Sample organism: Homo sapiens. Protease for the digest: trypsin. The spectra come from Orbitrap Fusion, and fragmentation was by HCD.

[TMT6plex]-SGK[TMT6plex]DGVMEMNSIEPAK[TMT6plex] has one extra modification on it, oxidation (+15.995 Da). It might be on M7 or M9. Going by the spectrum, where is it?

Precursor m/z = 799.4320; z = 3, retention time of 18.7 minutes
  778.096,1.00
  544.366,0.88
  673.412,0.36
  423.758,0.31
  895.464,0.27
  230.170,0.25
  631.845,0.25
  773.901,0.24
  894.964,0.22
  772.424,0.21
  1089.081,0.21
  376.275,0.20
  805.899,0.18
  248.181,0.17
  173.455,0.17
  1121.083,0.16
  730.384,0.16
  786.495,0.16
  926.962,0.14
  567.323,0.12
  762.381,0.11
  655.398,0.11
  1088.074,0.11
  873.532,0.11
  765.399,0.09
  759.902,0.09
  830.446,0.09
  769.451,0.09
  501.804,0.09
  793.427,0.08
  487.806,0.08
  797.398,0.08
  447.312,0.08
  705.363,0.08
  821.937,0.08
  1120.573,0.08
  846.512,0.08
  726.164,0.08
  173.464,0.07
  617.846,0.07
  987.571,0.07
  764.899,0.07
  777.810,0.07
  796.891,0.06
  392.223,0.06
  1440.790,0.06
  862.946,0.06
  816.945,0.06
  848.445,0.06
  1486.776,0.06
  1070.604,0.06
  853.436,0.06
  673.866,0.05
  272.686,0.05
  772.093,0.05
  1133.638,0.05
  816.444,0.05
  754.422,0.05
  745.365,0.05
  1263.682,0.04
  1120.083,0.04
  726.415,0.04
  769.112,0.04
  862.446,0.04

The residue carrying it is M9: [TMT6plex]-SGK[TMT6plex]DGVMEM[Oxidation]NSIEPAK[TMT6plex]. ion(s): b7++ at 567.323, b8++ at 631.845 and b7 at 1133.638 | fits: M9 | does not fit: M7.

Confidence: 0.99
Labelled peaks: [(778.10, "parent-CH4SO+++"), (544.37, "y3"), (673.41, "y4"), (423.76, "b4++"), (230.17, "whole tag"), (631.85, "b8++"), (376.28, "y1"), (805.90, "b11++"), (786.50, "y5"), (926.96, "b13++"), (567.32, "b7++"), (762.38, "b10++"), (655.40, "y4-H2O"), (873.53, "y6"), (501.80, "b6++"), (793.43, "parent-H2O+++"), (797.40, "b11-H2O++ isotope"), (447.31, "y2"), (705.36, "b9++"), (846.51, "b4"), (987.57, "y7"), (796.89, "b11-H2O++"), (862.95, "b12++ isotope"), (1486.78, "y12-CH4SO"), (1070.60, "y8-CH4SO"), (853.44, "b12-H2O++"), (272.69, "y3++"), (1133.64, "b7"), (862.45, "b12++")]